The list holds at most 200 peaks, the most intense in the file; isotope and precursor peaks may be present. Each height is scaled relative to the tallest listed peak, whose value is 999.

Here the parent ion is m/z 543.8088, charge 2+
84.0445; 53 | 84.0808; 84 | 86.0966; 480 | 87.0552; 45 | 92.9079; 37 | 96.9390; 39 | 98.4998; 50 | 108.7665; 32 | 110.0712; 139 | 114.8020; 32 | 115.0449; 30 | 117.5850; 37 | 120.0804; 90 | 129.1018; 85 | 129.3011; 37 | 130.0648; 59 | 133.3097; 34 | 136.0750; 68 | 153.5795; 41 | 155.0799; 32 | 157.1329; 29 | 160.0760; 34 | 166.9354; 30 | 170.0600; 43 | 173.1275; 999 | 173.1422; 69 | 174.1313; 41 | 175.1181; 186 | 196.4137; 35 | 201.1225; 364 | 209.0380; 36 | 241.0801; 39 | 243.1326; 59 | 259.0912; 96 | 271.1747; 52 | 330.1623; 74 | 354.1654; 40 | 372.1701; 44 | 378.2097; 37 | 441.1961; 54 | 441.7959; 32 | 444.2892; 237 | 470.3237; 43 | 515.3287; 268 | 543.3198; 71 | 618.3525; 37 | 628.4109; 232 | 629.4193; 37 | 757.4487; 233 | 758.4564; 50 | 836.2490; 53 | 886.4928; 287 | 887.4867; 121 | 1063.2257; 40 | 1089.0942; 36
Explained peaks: y1 (175.12) | y4 (444.29) | y5 (515.33) | y6 (628.41) | y7 (757.45) | y8 (886.49) | b2 (201.12) | b3 (330.16) | y2-17 (271.17) | b4-18 (441.20) | a2 (173.13) | EE-18 internal (241.08) | LE internal (243.13) | EE internal (259.09) | imm(E-18) (84.04) | imm(L/I) (86.10) | a2+i (174.13) | y6+i (629.42) | y7+i (758.46)
Call: SLEELAGVLR (very high)
Modified residues: none; Monoisotopic mass: 1085.6081 Da; Backbone bonds with an ion: 6 of 9; Protein: Uncharacterized protein (NITMOv2_4807, A0A0K2GJP3); Position in protein: 194-203; Species: Nitrospira moscoviensis; Neutral mass: 1085.603 Da

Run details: The origin of the sample is Nitrospira moscoviensis. Conditions of this sample: run type: fraction series; strain: M-1; genome: NZ_CP011801.1; material: cells; medium: NOB mineral salts medium with nitrite; setting: membrane bioreactor, steady state; extract: soluble protein fraction, high pH reversed-phase fractionated; fraction: high pH fraction 5. Proteins were digested with trypsin. Instrument: Q Exactive.